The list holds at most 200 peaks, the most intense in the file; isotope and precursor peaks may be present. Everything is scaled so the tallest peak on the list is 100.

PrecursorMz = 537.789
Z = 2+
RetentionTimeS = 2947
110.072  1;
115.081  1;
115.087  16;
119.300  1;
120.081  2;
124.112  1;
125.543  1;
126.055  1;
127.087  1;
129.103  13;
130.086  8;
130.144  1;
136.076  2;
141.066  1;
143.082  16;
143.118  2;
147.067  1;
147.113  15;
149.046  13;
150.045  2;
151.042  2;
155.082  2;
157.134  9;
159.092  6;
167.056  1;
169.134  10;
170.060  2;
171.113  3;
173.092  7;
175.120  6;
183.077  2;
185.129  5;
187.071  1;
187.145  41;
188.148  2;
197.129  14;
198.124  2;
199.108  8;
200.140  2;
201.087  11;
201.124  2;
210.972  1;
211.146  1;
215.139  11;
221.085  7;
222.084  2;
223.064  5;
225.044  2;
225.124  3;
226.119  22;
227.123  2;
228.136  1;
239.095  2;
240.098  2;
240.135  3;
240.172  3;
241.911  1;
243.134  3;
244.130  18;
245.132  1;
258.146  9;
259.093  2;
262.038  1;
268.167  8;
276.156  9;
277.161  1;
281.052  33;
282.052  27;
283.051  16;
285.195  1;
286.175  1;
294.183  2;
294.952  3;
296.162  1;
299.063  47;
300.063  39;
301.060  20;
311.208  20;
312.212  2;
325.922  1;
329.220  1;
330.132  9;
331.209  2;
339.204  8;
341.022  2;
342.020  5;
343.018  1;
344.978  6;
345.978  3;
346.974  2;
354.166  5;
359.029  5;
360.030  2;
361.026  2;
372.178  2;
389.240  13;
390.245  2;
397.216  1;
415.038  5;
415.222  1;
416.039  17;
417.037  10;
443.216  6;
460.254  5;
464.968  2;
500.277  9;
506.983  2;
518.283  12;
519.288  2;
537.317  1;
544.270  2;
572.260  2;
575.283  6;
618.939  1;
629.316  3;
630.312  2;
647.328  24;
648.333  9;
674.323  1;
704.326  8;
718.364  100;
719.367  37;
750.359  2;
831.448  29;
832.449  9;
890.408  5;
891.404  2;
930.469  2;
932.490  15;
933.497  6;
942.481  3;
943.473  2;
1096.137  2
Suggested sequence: AATLAQ[Deamidated]ELEK
ID confidence: confident, 99%
Modified residues: deamidation on Q6 | Monoisotopic mass: 1073.5605 Da | Matched intensity: 45% | Bond coverage: 8 of 9 | Source protein: Structural maintenance of chromosomes protein 1A (SMC1A, Q14683) | Position in protein: 386-395 | Protein's organism: Homo sapiens | Observed mass: 1073.563 Da | Order not shown by the fragments: none
Ions assigned: 115.087 [a2], 129.103 [y1-H2O], 130.086 [y1-NH3], 143.082 [b2], 147.113 [y1], 226.119 [b3-H2O], 227.123 [b3-H2O+i], 244.130 [b3], 245.132 [b3+i], 258.146 [y2-H2O], 268.167 [internal-ATL-H2O], 276.156 [y2], 277.161 [y2+i], 286.175 [internal-ATL], 330.132 [internal-AQ[Deamidated]E], 339.204 [b4-H2O], 354.166 [internal-Q[Deamidated]EL-H2O], 372.178 [internal-Q[Deamidated]EL], 389.240 [y3], 390.245 [y3+i], 415.222 [internal-TLAQ[Deamidated]], 443.216 [internal-LAQ[Deamidated]E], 500.277 [y4-H2O], 518.283 [y4], 519.288 [y4+i], 629.316 [y5-H2O], 647.328 [y5], 648.333 [y5+i], 718.364 [y6], 719.367 [y6+i], 831.448 [y7], 832.449 [y7+i], 932.490 [y8], 933.497 [y8+i]

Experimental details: Species sampled: Homo sapiens. Proteolytic enzyme: trypsin. How were the ions fragmented? By HCD.